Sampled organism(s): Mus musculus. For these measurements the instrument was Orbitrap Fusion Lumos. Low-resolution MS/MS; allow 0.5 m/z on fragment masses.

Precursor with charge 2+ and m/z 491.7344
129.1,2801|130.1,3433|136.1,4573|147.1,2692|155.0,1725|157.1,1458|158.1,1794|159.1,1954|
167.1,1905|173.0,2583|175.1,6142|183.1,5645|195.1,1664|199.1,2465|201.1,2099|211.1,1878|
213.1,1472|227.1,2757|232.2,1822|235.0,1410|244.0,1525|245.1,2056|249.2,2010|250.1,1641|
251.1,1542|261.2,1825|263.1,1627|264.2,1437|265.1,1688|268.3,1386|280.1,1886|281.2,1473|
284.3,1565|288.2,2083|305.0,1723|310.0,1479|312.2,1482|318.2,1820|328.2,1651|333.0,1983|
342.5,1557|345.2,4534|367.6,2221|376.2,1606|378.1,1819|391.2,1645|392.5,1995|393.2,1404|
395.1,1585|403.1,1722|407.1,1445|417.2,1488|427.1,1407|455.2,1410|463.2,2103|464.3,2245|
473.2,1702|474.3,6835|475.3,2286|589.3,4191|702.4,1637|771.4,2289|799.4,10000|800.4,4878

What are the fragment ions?
157.1: y1-H2O, 158.1: y1-NH3, 175.1: y1, 183.1: b2-H3PO4, 232.2: y2, 263.1: b2-H2O, 328.2: y3-NH3, 345.2: y3, 376.2: b3-H2O, 474.3: y4, 475.3: y4 iso1, 589.3: y5, 702.4: y6, 771.4: y7-H3PO4

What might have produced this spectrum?
LS[+79.9663]LDELGR, probability 0.99

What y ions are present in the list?
y1, y2, y3, y4, y5 and y6.

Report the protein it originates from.
Sodium/potassium-transporting ATPase subunit alpha-2 (Atp1a2, Q6PIE5), residues 44 to 51.

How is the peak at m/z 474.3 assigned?
m/z 474.3: y4, the last 4 residues (ELGR), charge 1+.